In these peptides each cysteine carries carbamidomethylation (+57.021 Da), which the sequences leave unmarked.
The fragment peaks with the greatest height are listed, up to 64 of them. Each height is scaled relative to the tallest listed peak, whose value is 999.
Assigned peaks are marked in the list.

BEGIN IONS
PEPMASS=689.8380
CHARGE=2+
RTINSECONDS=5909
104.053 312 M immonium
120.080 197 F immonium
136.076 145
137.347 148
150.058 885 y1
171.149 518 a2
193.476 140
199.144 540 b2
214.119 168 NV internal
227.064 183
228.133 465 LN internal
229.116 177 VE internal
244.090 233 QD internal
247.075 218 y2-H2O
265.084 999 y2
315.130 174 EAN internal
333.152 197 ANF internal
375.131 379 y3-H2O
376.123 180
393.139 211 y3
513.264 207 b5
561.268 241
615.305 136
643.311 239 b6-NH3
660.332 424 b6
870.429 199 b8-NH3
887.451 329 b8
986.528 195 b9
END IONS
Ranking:
* VVEANFLNVQDM - almost certain
Modifications: none
Chemical formula: C60H95N15O20S
Intensity explained: 86%
Bonds covered: 7 of 11
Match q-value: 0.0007
Measured neutral mass: 1377.661 Da
Specificity: one end was not made by the enzyme

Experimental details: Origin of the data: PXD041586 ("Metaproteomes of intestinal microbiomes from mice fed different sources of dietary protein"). The sample: strain: C57BL/6J; material: feces; treatment: 20% casein protein diet. Peptides were produced with trypsin as the protease. Instrument = Q Exactive HF; fragmentation = HCD.